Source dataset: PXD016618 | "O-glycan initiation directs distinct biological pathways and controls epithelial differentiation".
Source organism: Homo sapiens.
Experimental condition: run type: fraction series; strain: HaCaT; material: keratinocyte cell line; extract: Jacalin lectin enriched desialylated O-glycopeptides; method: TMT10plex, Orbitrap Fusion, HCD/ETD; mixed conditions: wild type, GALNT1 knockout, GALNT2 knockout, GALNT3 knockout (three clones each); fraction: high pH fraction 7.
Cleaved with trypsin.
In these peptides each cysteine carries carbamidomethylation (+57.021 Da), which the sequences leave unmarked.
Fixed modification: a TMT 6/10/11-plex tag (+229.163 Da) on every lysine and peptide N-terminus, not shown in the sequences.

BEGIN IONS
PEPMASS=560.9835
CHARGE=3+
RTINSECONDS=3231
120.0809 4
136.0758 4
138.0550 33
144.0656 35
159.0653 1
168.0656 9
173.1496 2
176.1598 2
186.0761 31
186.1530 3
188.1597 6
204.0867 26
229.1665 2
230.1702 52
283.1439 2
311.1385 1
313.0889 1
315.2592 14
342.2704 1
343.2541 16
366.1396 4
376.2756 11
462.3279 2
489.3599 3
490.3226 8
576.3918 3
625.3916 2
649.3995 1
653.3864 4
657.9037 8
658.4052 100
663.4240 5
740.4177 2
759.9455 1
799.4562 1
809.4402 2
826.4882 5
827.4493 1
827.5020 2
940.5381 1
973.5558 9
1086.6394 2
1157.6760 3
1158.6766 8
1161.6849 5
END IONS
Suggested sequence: IFYSSIK plus O-linked sugar of composition HexNAc1Hex1 (+365.132 Da), site not determined
Chance of being right: 0.90
Other candidates: none
Measured neutral mass: 1679.929 Da
Matched peaks:
120.0809	immonium F
136.0758	immonium Y
138.0550	oxonium HexNAc fragment
144.0656	oxonium HexNAc fragment
168.0656	oxonium HexNAc-2H2O
186.0761	oxonium HexNAc-H2O
204.0867	oxonium HexNAc
230.1702	whole tag
283.1439	internal-FY-28
311.1385	internal-FY
315.2592	a1
343.2541	b1
366.1396	oxonium HexHexNAc
376.2756	y1
462.3279	a2
489.3599	y2
490.3226	b2
576.3918	y3
625.3916	a3
653.3864	b3
658.4052	Y0^2
663.4240	y4
740.4177	b4
759.9455	Y1^2
799.4562	a5
809.4402	b5-18
826.4882	y5
827.4493	b5
940.5381	b6
973.5558	y6